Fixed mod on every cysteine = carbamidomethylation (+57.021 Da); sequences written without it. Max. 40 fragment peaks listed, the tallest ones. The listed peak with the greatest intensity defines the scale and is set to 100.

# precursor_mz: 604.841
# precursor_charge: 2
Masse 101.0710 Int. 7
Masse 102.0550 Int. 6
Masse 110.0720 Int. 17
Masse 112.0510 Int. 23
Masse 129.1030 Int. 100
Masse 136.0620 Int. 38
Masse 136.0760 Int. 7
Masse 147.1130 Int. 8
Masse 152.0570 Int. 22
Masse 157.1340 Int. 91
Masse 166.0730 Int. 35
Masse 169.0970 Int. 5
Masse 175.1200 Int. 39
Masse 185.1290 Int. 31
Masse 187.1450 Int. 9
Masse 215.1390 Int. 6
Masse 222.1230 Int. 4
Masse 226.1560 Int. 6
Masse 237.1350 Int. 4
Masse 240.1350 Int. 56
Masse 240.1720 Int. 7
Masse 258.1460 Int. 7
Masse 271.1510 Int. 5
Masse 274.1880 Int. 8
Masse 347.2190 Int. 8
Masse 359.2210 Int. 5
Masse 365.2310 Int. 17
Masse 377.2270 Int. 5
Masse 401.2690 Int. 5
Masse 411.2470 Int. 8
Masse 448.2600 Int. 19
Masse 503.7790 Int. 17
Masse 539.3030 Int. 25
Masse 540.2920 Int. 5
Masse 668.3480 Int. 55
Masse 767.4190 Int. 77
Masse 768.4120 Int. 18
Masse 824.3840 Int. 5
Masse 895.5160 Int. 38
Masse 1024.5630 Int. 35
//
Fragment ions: y1 +R (175.1200), y2 +V (274.1880), y3 +H (411.2470), y4 +Q (539.3030), y5 +E (668.3480), y6 +V (767.4190), y7 +K (895.5160), y7^2+ (448.2600), y8 +E (1024.5630), b2 +AI (185.1290), y8-H2O^2+ (503.7790), a2 (157.1340), internal HV (237.1350), internal EK-H2O (240.1350), internal EK (258.1460), immonium Q (101.0710), immonium E (102.0550), immonium H (110.0720)
Assignment: AIEKVEQHVR
Probability correct: 0.99
PTMs: none | Elemental formula: C52H89N17O16 | Calculated mass: 1207.6673 Da | Intensity explained: 61% | Source protein: Succinate-semialdehyde dehydrogenase (NCU00936, V5IQD0) | Precursor neutral mass: 1207.667 Da | Residues whose order the peaks leave open: A1-I2

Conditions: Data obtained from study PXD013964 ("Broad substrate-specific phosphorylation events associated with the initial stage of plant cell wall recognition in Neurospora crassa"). The sample comes from Neurospora crassa. Conditions of this sample: strain: FGSC 2489; genotype: wild type; medium: Vogel's salts, pre-grown on 2% sucrose; treatment: D-xylose; dose: 2 mM; time: 2 minute. The proteins were cleaved with trypsin. The instrument in this experiment was Q Exactive.